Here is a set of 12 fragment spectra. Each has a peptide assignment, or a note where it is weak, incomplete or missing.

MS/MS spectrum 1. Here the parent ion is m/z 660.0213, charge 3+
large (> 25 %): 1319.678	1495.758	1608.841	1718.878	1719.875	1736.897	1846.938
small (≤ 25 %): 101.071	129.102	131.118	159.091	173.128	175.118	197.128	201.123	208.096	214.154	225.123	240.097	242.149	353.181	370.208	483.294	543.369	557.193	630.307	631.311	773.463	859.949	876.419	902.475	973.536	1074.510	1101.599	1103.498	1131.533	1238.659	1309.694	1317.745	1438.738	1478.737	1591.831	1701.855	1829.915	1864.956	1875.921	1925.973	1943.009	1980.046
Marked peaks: 175.118 is y1, 543.369 is y4, 773.463 is y6, 973.536 is y8, 1101.599 is y9, 1238.659 is y10, 1309.694 is y11, 1438.738 is y12, 1495.758 is y13, 1608.841 is y14, 1736.897 is y15, 1864.956 is y16, 242.149 is b2, 370.208 is b3, 483.294 is b4, 902.475 is b16²⁺, 1478.737 is y13-NH3, 1718.878 is y15-H2O, 1719.875 is y15-NH3, 859.949 is y15-H2O²⁺, 1846.938 is y16-H2O, 225.123 is b2-NH3, 353.181 is b3-NH3, 214.154 is a2, 101.071 is immonium Q
Sequence: LQQLGEAHQAETEVLRR
Conf.: confident

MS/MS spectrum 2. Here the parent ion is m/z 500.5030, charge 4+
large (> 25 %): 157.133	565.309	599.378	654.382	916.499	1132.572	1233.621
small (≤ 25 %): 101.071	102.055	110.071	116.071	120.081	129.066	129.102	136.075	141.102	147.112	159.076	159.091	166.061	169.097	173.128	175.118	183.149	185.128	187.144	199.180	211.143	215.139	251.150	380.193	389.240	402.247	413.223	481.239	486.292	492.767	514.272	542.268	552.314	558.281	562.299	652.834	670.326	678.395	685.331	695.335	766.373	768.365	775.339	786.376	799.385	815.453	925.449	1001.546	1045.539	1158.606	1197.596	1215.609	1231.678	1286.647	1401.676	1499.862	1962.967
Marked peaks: 175.118 is y1, 402.247 is y3, 565.309 is y4, 678.395 is y5, 815.453 is y6, 916.499 is y7, 1045.539 is y8, 1132.572 is y9, 1233.621 is y10, 652.834 is y11²⁺, 251.150 is b2, 380.193 is b3, 481.239 is b4, 695.335 is b6, 766.373 is b7, 799.385 is b14²⁺, 514.272 is y8-H2O²⁺, 558.281 is y9-NH3²⁺, 1215.609 is y10-H2O, 1286.647 is y11-H2O, 1401.676 is y12-H2O, 562.299 is b5-H2O, 542.268 is internal HIYQ, 101.071 is immonium Q, 102.055 is immonium E, 110.071 is immonium H, 136.075 is immonium Y
Sequence: LHETVDATSETHIYQVR
Conf.: confident

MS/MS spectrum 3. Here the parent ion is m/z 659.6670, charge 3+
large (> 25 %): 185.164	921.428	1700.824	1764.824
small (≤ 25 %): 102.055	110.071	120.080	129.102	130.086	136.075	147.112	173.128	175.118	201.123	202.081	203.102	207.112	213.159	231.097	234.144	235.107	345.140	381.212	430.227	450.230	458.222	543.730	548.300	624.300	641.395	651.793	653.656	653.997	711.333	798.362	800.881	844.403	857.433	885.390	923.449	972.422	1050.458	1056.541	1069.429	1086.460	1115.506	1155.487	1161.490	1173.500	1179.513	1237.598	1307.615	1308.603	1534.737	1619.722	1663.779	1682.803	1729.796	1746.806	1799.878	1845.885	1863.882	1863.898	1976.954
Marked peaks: 147.112 is y1, 548.300 is y5, 921.428 is y8, 1179.513 is y10, 1307.615 is y11, 1534.737 is y13, 1663.779 is y14, 1764.824 is y15, 1863.898 is y16, 213.159 is b2, 1056.541 is b9, 129.102 is y1-H2O, 130.086 is y1-NH3, 857.433 is y8-CH4SO, 1161.490 is y10-H2O, 1700.824 is y15-CH4SO, 1746.806 is y15-H2O, 1845.885 is y16-H2O, 923.449 is y16-H2O²⁺, 185.164 is a2, 653.656 is prec-H2O³⁺, 173.128 is internal VT-CO, 201.123 is internal VT, 203.102 is internal TE-CO, 231.097 is internal TE, 345.140 is internal TEN, 458.222 is internal TENL, 102.055 is immonium E, 653.997 is prec-H2O³⁺ isotope
Sequence: LVTENLKEEPM[Oxidation]ESGKEK
Conf.: confident

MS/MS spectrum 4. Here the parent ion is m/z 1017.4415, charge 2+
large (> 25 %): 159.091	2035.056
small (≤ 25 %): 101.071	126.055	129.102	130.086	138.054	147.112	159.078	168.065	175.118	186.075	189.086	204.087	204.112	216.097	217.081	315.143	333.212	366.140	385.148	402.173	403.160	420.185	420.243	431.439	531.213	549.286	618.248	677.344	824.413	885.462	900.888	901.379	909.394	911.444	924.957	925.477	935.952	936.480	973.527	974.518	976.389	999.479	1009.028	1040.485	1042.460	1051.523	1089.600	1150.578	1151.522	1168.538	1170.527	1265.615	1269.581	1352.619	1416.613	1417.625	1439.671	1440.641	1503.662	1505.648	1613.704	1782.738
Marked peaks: 147.112 is y1, 333.212 is y3, 420.243 is y4, 549.286 is y5, 677.344 is y6, 824.413 is y7, 911.444 is y8, 1040.485 is y9, 1168.538 is y10, 1269.581 is y11, 1416.613 is y12, 1503.662 is y13, 909.394 is y15²⁺, 217.081 is b2, 403.160 is b3, 531.213 is b4, 618.248 is b5, 129.102 is y1-H2O, 130.086 is y1-NH3, 1151.522 is y10-NH3, 1352.619 is y12-CH4SO, 1613.704 is y14-H2O, 900.888 is y15-NH3²⁺, 385.148 is b3-H2O, 976.389 is b8-H2O, 189.086 is a2, 216.097 is internal QS, 315.143 is internal WQ, 402.173 is internal WQS, 101.071 is immonium Q, 159.091 is immonium W, 1417.625 is y12 isotope
Sequence: SEWQSM[Oxidation]TQESFQESSVK
Conf.: confident

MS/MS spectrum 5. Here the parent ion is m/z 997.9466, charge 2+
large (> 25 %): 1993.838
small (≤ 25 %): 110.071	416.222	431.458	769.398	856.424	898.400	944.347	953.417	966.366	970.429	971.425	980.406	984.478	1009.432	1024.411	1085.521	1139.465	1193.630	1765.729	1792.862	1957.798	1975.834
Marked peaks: 416.222 is y4, 769.398 is y7, 856.424 is y8, 984.478 is y9, 1085.521 is y10, 898.400 is y16²⁺, 1139.465 is b10, 953.417 is y17-H2O²⁺, 110.071 is immonium H
Sequence: AQHNDSEQTQSPQQPGSR
Conf.: probable

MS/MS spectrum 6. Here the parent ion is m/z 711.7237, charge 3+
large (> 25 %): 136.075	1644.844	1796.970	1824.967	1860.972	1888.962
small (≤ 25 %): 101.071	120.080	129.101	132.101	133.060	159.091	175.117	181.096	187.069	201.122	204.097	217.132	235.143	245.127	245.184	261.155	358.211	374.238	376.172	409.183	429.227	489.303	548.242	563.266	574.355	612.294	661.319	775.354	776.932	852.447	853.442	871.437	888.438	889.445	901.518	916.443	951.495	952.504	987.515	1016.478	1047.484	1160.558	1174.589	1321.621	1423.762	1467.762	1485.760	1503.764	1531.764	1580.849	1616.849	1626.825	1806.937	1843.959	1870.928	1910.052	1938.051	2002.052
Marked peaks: 132.101 is y1, 245.184 is y2, 489.303 is y4, 548.242 is b4, 1174.589 is b9, 1321.621 is b10, 661.319 is b10²⁺, 1531.764 is b12, 1644.844 is b13, 1888.962 is b15, 2002.052 is b16, 1467.762 is b12-CH4SO, 1580.849 is b13-CH4SO, 1626.825 is b13-H2O, 1824.967 is b15-CH4SO, 1938.051 is b16-CH4SO, 1503.764 is a12, 1616.849 is a13, 1860.972 is a15, 358.211 is internal IPF, 120.080 is immonium F, 136.075 is immonium Y
Sequence: EFRDYPPLRM[Oxidation]PIIPFLL
Conf.: probable

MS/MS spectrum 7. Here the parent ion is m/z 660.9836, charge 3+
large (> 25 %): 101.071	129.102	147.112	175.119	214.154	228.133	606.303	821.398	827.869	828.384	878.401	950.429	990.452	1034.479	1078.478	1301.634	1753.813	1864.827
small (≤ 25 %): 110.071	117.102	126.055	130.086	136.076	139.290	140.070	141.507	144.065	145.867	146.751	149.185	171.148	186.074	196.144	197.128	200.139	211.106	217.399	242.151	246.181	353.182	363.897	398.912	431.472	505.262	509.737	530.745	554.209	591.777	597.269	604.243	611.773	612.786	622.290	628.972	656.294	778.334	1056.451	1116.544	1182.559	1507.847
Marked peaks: 175.119 is y1, 1182.559 is y10, 591.777 is y10²⁺, 656.294 is y11²⁺, 778.334 is y13²⁺, 827.869 is y14²⁺, 1753.813 is y15, 228.133 is b2, 1864.827 is y16-NH3, 211.106 is b2-NH3, 200.139 is a2, 101.071 is immonium Q, 110.071 is immonium H
Sequence: VQVVDEEGDQQHQEGKR
Conf.: probable

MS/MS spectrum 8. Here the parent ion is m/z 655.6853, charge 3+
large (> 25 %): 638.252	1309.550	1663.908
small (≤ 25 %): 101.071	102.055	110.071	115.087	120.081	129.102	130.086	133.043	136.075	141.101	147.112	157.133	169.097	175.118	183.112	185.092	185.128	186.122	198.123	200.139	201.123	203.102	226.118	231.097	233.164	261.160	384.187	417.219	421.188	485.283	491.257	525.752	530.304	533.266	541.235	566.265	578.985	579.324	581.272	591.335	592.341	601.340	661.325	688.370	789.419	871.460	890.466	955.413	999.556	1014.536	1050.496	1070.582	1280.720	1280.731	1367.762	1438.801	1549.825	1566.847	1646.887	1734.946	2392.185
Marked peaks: 175.118 is y1, 533.266 is y5, 661.325 is y6, 871.460 is y8, 999.556 is y9, 592.341 is y11²⁺, 1280.731 is y12, 1367.762 is y13, 1438.801 is y14, 1566.847 is y15, 1663.908 is y16, 1734.946 is y17, 578.985 is y17³⁺, 231.097 is b2, 1549.825 is y15-NH3, 1646.887 is y16-NH3, 203.102 is a2, 384.187 is internal PQAS, 101.071 is immonium Q, 102.055 is immonium E, 579.324 is y17³⁺ isotope
Sequence: TEAPQASPLAKPLQSSSPR
Conf.: confident

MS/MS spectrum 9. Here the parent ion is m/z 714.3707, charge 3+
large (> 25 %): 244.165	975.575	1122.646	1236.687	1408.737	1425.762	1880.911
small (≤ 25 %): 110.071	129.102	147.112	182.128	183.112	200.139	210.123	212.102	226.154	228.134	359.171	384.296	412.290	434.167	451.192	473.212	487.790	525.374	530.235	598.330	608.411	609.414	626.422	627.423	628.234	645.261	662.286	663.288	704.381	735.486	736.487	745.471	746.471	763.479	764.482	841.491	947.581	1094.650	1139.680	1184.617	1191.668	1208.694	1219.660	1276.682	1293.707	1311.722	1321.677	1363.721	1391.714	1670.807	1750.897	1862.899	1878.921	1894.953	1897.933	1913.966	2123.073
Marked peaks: 147.112 is y1, 244.165 is y2, 841.491 is y7, 1750.897 is y15, 1913.966 is y16, 228.134 is b2, 1897.933 is b16, 129.102 is y1-H2O, 226.154 is y2-H2O, 210.123 is b2-H2O, 1880.911 is b16-NH3, 200.139 is a2, 110.071 is immonium H
Sequence: QVYDAHTKEIDLVNRDPK
Conf.: probable

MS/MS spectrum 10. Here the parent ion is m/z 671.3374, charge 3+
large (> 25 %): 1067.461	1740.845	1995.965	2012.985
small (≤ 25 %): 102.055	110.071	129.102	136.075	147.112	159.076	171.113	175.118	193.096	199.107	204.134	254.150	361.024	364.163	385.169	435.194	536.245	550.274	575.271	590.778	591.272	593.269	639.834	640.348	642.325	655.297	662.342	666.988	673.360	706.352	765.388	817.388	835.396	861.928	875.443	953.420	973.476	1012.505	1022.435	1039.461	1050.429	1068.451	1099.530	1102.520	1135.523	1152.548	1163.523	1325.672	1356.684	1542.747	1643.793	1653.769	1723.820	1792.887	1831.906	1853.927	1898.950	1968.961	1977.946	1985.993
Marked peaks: 175.118 is y1, 1012.505 is y8, 550.274 is y9²⁺, 1356.684 is y12, 1542.747 is y14, 1643.793 is y15, 1740.845 is y16, 1853.927 is y17, 159.076 is b2, 1723.820 is y16-NH3, 861.928 is y16-H2O²⁺, 254.150 is b3-H2O, 817.388 is b16-H2O²⁺, 385.169 is internal PTGE, 102.055 is immonium E, 110.071 is immonium H
Sequence: ASLPTGEGSISHEEQKSVR
Conf.: confident

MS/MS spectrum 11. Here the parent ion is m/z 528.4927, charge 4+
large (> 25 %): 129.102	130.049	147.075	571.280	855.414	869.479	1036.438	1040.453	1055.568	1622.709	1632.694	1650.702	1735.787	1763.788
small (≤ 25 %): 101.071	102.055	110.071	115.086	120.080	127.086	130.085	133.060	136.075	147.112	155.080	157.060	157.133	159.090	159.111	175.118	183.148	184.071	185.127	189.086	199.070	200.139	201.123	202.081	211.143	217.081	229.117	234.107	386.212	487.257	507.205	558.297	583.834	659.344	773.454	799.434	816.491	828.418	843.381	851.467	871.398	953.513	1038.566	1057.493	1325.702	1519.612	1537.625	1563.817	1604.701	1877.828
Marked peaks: none
Sequence: none found

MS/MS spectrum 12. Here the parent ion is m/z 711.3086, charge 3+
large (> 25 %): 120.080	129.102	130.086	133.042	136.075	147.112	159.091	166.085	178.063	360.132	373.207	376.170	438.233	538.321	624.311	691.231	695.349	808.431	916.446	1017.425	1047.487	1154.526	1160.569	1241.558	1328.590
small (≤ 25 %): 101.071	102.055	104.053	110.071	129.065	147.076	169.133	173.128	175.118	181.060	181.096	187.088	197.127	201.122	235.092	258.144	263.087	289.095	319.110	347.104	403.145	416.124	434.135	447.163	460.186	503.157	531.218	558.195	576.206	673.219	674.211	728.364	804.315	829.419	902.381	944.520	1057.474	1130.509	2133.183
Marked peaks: none
Sequence: no confident match

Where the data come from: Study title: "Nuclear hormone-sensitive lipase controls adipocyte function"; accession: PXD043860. The sample material stems from Homo sapiens. Proteins were proteolysed with trypsin. Instrument of acquisition: Q Exactive. Multiply charged fragments may be listed at their singly charged m/z, since the data were charge-deconvoluted.